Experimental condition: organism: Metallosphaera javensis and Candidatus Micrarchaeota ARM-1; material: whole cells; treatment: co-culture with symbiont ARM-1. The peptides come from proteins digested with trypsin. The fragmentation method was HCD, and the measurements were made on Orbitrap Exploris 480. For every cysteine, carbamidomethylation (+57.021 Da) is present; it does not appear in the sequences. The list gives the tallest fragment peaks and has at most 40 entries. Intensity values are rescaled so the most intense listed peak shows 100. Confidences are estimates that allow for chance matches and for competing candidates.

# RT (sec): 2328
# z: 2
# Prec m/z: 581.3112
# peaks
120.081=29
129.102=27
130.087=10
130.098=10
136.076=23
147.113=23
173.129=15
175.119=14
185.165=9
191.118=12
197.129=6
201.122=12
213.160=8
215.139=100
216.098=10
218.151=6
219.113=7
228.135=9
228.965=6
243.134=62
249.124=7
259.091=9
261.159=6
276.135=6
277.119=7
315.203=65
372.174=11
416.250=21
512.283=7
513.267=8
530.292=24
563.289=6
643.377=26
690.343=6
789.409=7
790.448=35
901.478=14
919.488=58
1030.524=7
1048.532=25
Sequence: LEEFLNTPAK
Reliability: 0.99
Other candidates: none
Modified residues: none | Matched intensity: 82% | Bonds covered: 9 of 9 | Neutral mass: 1160.608 Da
Peak assignments:
ion	m/z
imm. F	120.081
y(1)-H2O	129.102
y(1)-NH3	130.087
y(1)	147.113
y(2)-NH3	201.122
a(2)	215.139
internal NT	216.098
y(2)	218.151
internal LN	228.135
b(2)	243.134
internal EF-CO	249.124
internal EE	259.091
internal FL	261.159
internal EF	277.119
y(3)	315.203
b(3)	372.174
y(4)	416.250
y(5)-H2O	512.283
y(5)-NH3	513.267
y(5)	530.292
y(6)	643.377
y(7)	790.448
y(8)-H2O	901.478
y(8)	919.488
y(9)-H2O	1030.524
y(9)	1048.532